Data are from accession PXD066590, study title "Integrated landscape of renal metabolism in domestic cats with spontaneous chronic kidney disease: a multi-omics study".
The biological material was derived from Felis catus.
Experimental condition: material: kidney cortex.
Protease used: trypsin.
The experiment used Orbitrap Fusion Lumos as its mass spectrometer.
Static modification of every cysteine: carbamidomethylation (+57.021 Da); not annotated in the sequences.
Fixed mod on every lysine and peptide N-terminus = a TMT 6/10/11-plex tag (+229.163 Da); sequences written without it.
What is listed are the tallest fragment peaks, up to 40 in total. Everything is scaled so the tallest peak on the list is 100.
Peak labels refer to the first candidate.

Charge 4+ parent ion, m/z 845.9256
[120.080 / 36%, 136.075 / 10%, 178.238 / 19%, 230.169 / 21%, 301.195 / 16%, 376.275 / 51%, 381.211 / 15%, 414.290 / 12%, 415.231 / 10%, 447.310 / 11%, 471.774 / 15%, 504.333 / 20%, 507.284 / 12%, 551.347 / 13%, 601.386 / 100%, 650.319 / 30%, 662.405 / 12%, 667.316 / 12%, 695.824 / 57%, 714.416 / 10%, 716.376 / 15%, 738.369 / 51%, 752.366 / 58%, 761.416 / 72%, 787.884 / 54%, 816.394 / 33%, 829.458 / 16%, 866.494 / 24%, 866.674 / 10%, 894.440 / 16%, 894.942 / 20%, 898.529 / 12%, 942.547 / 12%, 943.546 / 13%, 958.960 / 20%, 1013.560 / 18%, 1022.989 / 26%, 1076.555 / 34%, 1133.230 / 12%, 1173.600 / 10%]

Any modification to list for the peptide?
No reportable modification.

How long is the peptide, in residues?
Peptide length = 26 residues.

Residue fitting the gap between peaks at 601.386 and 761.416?
The gap comes to 160.030. The residue that fits is cysteine (C) with carbamidomethylation, residue mass 160.031.

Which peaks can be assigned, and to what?
376.275 (y1 +K); 504.333 (y2 +Q); 601.386 (y3 +P); 301.195 (y3++); 761.416 (y4 +C); 381.211 (y4++); 1076.555 (y7 +SDI); 414.290 (b2 +AI); 551.347 (b3 +H); 714.416 (b4 +Y); 898.529 (b6 +AL); 1013.560 (b7 +D); 507.284 (b7++); 1173.600 (b8 +C); 667.316 (b9++ +C); 695.824 (b10++ +G); 752.366 (b11++ +L); 787.884 (b12++ +A); 816.394 (b13++ +G); 894.440 (b15++ +GV); 958.960 (b16++ +E); 1022.989 (b17++ +Q); 120.080 (imm(F)); 136.075 (imm(Y)); 230.169 (whole tag); 894.942 (b15++ M+1)

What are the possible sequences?
1. AIHYALDCCGLAGGVEQFISDICPQK, 99%

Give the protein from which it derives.
CD9 antigen (CD9, P40239), residues 143 to 168.

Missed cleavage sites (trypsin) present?
There are none.

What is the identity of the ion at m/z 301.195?
The signal at m/z 301.195 is annotated y3++: the last 3 residues (PQK), charge 2+.

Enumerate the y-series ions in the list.
y1, y2, y3, y4 and y7.